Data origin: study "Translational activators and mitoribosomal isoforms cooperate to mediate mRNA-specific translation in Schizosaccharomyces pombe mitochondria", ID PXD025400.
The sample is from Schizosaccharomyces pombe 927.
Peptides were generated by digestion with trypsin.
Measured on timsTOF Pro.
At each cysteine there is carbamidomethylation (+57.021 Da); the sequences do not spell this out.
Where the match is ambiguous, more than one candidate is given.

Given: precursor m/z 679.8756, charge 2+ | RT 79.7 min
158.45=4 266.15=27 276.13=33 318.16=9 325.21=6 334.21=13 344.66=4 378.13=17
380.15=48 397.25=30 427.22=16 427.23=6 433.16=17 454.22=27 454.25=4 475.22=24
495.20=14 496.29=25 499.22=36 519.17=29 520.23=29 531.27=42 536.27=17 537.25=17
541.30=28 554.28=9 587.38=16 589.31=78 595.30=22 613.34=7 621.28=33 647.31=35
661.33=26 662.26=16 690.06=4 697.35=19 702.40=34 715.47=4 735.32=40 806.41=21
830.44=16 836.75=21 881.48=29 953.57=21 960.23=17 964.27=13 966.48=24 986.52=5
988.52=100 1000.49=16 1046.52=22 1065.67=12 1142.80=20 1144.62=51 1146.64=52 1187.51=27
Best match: TLGVASQLIWDR
Reliability: probable, 90%
PTMs: none | Formula: C61H99N17O18 | Theoretical neutral mass: 1357.7354 Da | Mass error: +0.9 ppm | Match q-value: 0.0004 | Protein match: Probable citrate synthase, mitochondrial (cit1, Q10306) | Position in protein: 448-459 | Taxon: Schizosaccharomyces pombe
Fragment assignments: 589.31 is y4, 702.40 is y5, 988.52 is y8, 1144.62 is y10